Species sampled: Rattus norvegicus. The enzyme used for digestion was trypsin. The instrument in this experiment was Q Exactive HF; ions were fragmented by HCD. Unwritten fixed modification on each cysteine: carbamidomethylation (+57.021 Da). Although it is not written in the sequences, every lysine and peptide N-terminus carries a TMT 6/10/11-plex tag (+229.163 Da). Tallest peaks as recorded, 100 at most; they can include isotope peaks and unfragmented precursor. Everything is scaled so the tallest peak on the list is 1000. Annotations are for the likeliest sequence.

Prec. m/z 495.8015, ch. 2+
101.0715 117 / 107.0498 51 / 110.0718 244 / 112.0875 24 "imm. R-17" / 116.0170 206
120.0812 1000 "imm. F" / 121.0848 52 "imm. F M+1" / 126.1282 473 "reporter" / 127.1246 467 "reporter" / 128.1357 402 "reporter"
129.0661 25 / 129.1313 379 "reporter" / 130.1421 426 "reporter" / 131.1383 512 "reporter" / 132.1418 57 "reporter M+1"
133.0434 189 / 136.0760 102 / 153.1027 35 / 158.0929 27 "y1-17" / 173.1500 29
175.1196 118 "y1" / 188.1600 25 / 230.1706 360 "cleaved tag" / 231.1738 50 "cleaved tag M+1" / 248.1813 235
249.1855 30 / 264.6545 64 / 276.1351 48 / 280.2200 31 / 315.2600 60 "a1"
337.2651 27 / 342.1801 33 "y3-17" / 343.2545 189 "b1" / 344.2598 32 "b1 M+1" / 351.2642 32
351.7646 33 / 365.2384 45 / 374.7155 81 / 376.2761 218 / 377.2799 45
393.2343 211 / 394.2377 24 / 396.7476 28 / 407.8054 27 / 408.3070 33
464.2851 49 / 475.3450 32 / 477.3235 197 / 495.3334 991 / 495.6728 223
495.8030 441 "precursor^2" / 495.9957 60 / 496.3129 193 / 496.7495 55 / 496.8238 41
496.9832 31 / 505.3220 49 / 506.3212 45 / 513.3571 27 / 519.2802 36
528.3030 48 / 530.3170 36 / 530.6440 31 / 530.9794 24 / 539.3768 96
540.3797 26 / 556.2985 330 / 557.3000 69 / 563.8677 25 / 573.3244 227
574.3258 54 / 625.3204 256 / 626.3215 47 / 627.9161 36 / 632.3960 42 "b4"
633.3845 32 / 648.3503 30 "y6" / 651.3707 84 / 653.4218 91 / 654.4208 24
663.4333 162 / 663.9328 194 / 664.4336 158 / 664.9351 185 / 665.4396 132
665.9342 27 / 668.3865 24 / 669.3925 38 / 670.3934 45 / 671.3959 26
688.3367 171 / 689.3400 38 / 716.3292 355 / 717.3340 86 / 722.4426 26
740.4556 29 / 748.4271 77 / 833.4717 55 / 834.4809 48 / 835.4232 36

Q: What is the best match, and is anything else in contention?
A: LFAAPSR
P(correct): 85%

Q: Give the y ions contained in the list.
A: y1 and y6.